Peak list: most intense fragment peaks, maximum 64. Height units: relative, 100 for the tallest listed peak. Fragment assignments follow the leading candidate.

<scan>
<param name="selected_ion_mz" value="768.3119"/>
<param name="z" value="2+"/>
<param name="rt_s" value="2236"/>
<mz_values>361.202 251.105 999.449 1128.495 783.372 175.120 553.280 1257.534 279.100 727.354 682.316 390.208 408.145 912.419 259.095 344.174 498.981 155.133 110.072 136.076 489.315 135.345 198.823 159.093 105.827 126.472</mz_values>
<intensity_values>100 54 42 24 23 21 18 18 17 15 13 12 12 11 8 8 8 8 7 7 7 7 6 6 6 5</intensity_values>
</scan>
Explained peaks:
immonium Y	136.08
y1+	175.12
a2+	251.11
int EE	259.10
b2+	279.10
y3+	390.21
b3+	408.15
y4+	553.28
y5+	682.32
y6+	783.37
y7+	912.42
y8+	999.45
y9+	1128.50
y10+	1257.53
Best hit: DYEESETEYSQR (90%)
Modifications: none
Molecular formula: C63H90N16O29
Monoisotopic mass: 1534.6060 Da
Error: +2.1 ppm
Termini: one end was not made by the enzyme
Residues whose order the peaks leave open: D1-Y2, S10-Q11

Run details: Proteolysis was carried out with trypsin. Spectra were acquired by HCD fragmentation; the instrument was Orbitrap Fusion Lumos.